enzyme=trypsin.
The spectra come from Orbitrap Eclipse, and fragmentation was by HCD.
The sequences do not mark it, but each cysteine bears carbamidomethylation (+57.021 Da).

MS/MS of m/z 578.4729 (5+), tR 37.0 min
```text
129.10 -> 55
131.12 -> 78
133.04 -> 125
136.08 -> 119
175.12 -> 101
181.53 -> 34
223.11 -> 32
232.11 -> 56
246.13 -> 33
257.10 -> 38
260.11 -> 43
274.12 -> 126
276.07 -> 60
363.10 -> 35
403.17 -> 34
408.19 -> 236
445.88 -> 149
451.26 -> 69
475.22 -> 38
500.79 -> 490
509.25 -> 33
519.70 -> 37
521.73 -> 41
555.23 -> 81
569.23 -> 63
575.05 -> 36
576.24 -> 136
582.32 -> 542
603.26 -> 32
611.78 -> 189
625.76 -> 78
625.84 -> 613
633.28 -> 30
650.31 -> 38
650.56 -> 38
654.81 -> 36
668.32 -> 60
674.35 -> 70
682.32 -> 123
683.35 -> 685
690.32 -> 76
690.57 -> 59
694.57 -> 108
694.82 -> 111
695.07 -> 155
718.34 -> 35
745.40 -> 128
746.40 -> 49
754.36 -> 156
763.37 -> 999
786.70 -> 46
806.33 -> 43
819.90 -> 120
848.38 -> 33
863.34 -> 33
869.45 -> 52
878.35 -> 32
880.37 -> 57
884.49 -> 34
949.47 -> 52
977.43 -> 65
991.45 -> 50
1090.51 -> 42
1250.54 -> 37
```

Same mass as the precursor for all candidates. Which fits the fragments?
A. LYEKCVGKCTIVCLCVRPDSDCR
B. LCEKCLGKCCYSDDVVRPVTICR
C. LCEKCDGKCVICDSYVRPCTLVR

Answer: C (LCEKCDGKCVICDSYVRPCTLVR). Matched b and y ions by option: 1 for A, 7 for B and 21 for C.

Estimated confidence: 0.99
Peak labels: 133.04 -> immonium C(cam) | 136.08 -> immonium Y | 175.12 -> y1 | 232.11 -> int CV-CO | 246.13 -> a2 | 260.11 -> int CV | 274.12 -> b2 | 276.07 -> int CD | 363.10 -> int CDS | 403.17 -> b3 | 451.26 -> y7^2 | 500.79 -> y8^2 | 509.25 -> y12^3 | 576.24 -> b9^2 | 582.32 -> y9^2 | 625.84 -> y10^2 | 674.35 -> y11-H2O^2 | 682.32 -> b11^2 | 683.35 -> y11^2 | 745.40 -> y6 | 754.36 -> y12-H2O^2 | 763.37 -> y12^2 | 786.70 -> y19^3 | 806.33 -> b6 | 819.90 -> y13^2 | 863.34 -> b7 | 869.45 -> y14^2 | 884.49 -> y7-NH3 | 949.47 -> y15^2 | 991.45 -> b8 | 1250.54 -> b10